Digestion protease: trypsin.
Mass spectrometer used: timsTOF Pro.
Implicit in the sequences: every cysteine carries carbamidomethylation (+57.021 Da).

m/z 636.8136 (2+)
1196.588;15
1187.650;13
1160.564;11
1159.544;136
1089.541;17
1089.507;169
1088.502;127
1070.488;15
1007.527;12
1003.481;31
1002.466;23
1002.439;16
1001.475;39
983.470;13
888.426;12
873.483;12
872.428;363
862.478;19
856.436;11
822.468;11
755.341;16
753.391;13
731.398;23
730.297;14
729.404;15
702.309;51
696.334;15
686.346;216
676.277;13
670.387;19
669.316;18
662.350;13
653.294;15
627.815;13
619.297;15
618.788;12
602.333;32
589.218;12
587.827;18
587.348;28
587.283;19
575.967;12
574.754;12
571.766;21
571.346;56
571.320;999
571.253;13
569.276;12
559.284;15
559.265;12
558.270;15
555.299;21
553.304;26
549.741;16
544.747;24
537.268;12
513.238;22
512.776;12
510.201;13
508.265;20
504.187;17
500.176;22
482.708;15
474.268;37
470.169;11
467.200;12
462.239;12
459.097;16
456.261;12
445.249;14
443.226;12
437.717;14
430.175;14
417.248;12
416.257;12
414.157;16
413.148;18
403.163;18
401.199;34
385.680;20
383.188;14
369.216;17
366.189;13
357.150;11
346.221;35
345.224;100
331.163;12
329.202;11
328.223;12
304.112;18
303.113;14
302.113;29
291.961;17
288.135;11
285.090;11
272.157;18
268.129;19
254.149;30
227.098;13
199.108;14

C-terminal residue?
The residue is arginine (R).

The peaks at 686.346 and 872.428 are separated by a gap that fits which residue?
A difference of 186.082 is observed; it matches tryptophan (W), residue mass 186.079.

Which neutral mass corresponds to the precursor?
First m/z − 1.00728, then × 2: 1271.613 Da.

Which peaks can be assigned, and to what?
571.32 -> y5, 872.43 -> y7, 686.35 -> y6, 1089.51 -> y9 iso1, 1159.54 -> y10, 1088.50 -> y9, 345.22 -> y3, 702.31 -> b6, 1001.48 -> y8, 474.27 -> y4, 401.20 -> b4, 254.15 -> b3-H2O, 302.11 -> int. WD, 553.30 -> y5-H2O, 571.77 -> y10-NH3++, 587.28 -> b5, 403.16 -> int. SEW, 669.32 -> y6-NH3, 272.16 -> b3, 1070.49 -> y9-H2O, 559.28 -> a5, 383.19 -> b4-H2O, 983.47 -> y8-H2O, 627.82 -> precursor-H2O++, 569.28 -> b5-H2O, 456.26 -> y4-H2O

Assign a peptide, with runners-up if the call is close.
IASEWDPEGLR, secure, 99%

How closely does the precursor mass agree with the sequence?
m/z calculated: 636.8146. Resulting error: -1.5 ppm.

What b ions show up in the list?
b3, b4, b5 and b6.